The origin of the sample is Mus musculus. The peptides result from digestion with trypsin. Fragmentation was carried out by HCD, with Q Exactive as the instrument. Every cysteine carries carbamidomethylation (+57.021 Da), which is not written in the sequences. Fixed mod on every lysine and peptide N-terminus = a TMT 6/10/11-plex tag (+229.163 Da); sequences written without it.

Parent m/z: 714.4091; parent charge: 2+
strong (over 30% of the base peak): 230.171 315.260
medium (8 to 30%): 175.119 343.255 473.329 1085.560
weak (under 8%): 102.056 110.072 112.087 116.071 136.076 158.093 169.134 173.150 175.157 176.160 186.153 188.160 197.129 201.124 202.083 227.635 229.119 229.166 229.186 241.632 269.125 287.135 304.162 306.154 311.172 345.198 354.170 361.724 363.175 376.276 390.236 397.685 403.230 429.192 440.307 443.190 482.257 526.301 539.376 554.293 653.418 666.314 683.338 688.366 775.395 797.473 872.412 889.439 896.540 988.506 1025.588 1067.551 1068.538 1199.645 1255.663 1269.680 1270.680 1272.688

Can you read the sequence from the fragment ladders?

Neutral precursor mass: 1426.804 Da, from m/z 714.4091 at charge 2+.

The y series goes from the C-terminus, and its starting value is water plus a proton (19.018):
y1 175.119: +156.101 = R
y2 304.162: +129.043 = E
y3 403.230: +99.068 = V
y? 688.366: +285.136 = a gap that fits E + R, or V + W (order open)
y? 775.395: +87.029 = S
y? 889.439: +114.044 = N
y? 988.506: +99.067 = V
y? 1085.560: +97.054 = P
Subtract the last y ion from the whole peptide (MH+): 342.25 = L/I with the terminal +229.16

The b series is read from the N-terminus and starts from a proton (1.007):
b1 343.255: +342.248 = L/I with the terminal +229.16
b2 440.307: +97.052 = P
b3 539.376: +99.069 = V
b4 653.418: +114.042 = N
b6 797.473: +144.055 = a gap that fits G + S (order open)
b7 896.540: +99.067 = V
b8 1025.588: +129.048 = E
Last b ion to MH+ minus water: 384.21 = an unassigned stretch

Between the cleavages of b 797.473 and y 688.366, by the precursor mass: 57.02 = G

The matched peptide reads LPVNSGVEVER and has a calculated mass of 1426.798 Da. The mass differences alone cannot distinguish L from I.

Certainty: very high
Interpreted peaks: 175.12 [y1]; 304.16 [y2]; 403.23 [y3]; 688.37 [y6]; 775.40 [y7]; 889.44 [y8]; 988.51 [y9]; 1085.56 [y10]; 343.26 [b1]; 440.31 [b2]; 539.38 [b3]; 653.42 [b4]; 797.47 [b6]; 896.54 [b7]; 1025.59 [b8]; 158.09 [y1-17]; 287.14 [y2-17]; 872.41 [y8-17]; 1067.55 [y10-18]; 1068.54 [y10-17]; 315.26 [a1]; 169.13 [int. PV-28]; 197.13 [int. PV]; 201.12 [int. VE-28]; 202.08 [int. NS]; 229.12 [int. VE]; 311.17 [int. PVN]; 554.29 [int. PVNSGV]; 102.06 [Imm-E]; 112.09 [Imm-R-17]; 230.17 [cleaved tag]